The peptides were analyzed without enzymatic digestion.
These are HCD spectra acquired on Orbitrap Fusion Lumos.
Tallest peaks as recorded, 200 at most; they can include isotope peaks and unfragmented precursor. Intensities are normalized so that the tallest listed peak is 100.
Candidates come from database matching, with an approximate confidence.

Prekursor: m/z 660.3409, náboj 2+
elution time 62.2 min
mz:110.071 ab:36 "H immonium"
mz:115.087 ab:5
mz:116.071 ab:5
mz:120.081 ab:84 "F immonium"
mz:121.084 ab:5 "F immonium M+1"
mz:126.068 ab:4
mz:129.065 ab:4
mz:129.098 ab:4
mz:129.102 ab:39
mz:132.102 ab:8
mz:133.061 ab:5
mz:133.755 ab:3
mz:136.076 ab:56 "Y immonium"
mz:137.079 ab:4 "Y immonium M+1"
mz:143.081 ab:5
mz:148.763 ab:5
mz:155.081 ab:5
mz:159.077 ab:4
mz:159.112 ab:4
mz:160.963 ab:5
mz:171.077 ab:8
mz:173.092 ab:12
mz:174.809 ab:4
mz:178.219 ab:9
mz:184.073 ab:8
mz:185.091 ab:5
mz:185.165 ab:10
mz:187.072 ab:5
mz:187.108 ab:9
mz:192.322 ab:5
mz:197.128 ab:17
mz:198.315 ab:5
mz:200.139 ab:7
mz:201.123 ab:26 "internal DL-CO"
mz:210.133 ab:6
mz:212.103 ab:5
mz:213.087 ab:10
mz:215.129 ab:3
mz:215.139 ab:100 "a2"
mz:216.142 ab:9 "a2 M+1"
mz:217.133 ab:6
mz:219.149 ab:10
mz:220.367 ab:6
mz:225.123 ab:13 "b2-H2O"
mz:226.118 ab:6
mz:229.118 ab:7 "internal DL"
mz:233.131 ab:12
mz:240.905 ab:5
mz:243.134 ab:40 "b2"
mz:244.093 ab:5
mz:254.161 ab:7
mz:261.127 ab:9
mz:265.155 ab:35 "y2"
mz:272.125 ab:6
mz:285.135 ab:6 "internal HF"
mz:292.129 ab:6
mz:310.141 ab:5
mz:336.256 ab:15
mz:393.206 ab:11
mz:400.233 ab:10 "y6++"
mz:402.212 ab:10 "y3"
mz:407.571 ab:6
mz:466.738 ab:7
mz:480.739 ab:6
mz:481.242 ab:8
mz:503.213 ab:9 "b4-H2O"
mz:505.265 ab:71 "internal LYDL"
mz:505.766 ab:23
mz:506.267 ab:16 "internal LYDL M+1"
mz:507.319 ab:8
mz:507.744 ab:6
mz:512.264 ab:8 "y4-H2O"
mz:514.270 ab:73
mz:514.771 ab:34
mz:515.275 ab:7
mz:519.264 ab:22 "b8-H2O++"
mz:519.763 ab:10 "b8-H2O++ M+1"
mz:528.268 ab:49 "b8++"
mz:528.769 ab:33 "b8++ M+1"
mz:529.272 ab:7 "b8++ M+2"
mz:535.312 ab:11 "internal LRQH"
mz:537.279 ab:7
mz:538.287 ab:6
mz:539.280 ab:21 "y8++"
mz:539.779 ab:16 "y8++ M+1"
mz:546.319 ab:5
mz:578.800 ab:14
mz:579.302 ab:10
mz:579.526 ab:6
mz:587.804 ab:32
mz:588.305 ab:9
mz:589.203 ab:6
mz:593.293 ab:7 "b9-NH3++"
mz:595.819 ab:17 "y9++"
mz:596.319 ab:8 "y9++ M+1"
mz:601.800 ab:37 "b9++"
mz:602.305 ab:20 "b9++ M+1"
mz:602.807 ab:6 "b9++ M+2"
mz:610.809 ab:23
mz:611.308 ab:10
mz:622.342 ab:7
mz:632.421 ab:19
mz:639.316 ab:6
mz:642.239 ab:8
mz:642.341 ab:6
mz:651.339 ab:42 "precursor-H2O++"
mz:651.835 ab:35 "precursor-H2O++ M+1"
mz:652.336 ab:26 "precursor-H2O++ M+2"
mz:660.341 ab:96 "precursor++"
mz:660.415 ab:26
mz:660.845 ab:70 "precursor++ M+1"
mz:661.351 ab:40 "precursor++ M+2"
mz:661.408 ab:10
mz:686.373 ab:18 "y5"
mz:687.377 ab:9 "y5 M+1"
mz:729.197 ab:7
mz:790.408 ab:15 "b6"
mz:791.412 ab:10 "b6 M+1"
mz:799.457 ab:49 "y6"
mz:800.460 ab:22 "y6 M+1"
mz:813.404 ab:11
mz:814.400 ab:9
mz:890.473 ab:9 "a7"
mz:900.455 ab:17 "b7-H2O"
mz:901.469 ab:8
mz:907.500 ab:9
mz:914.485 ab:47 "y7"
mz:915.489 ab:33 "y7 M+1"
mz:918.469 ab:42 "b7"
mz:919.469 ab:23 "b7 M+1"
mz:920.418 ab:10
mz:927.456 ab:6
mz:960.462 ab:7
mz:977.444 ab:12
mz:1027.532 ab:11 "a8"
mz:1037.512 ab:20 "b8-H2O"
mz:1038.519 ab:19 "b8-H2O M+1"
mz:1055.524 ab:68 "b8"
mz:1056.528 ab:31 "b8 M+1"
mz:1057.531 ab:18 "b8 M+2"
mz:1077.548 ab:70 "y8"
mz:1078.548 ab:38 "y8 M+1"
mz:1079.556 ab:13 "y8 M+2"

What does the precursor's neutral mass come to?
From (m/z − 1.00728) × 2 we get 1318.667 Da.

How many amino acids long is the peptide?
It has 10 residues.

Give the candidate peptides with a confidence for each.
{"ELYDLRQHFV": 0.99}

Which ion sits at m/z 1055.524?
The peak at m/z 1055.524 belongs to b8, i.e. the first 8 residues (ELYDLRQH), charge 1+.